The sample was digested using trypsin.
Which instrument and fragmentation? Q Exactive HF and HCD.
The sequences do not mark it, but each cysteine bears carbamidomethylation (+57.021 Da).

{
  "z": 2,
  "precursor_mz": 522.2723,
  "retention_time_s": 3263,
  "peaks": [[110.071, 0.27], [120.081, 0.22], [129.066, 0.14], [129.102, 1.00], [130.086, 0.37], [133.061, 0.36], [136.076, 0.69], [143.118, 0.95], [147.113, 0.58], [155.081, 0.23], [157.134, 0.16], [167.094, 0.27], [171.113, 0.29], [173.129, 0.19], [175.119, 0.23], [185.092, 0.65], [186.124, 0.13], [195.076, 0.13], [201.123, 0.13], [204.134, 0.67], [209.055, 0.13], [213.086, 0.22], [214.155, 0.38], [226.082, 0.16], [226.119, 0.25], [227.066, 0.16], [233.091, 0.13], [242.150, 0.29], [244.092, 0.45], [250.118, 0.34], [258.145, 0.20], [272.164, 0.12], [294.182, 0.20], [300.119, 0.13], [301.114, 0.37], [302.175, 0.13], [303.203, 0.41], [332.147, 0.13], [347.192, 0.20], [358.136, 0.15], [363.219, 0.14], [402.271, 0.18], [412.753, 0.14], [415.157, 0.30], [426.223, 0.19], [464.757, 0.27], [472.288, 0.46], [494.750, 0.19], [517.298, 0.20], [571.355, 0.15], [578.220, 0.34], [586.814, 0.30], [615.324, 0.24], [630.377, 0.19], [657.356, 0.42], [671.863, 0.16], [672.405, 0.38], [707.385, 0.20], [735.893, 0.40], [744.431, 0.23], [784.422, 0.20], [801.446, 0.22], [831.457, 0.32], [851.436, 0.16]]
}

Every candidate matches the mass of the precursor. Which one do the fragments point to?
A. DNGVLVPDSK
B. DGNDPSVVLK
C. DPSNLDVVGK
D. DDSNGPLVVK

C
Matches (b and y ions) = 2 for A, 2 for B, 11 for C and 2 for D.

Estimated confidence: 99%
What each peak is:
* 129.102 = y1-H2O
* 130.086 = y1-NH3
* 147.113 = y1
* 185.092 = a2
* 186.124 = y2-H2O
* 195.076 = b2-H2O
* 204.134 = y2
* 213.086 = b2
* 300.119 = b3
* 303.203 = y3
* 402.271 = y4
* 464.757 = y9^2
* 517.298 = y5
* 630.377 = y6
* 744.431 = y7
* 831.457 = y8